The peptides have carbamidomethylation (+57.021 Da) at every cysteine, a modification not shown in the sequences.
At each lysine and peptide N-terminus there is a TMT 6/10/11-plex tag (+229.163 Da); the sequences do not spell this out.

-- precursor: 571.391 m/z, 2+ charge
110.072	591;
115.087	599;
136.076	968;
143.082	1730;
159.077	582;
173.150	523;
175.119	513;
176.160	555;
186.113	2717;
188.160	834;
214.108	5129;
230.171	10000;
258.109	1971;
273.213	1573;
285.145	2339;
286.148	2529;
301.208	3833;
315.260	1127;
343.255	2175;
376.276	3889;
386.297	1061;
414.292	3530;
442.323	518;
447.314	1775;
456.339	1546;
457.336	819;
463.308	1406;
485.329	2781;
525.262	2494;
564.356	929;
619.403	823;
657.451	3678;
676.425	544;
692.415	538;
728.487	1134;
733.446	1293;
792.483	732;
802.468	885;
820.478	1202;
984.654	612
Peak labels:
m/z 230.171: cleaved tag
m/z 376.276: y1+
m/z 301.208: b1+
m/z 657.451: y4+
m/z 414.292: b2+
m/z 485.329: b3+
m/z 447.314: y2+
m/z 273.213: a1+
m/z 728.487: y5+
m/z 386.297: a2+
m/z 457.336: a3+
Leading candidate: AIAPIAK
Match probability: 0.40
Alternative assignments: AAIPIAK, probability 0.35; anything else, probability 0.25
Two adjacent residues could be the other way round.

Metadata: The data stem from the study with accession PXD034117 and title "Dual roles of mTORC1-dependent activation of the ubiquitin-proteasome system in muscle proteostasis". Biological source: Mus musculus. Conditions of this sample: material: skeletal muscle. Digestion enzyme: trypsin. Instrument: Q Exactive HF.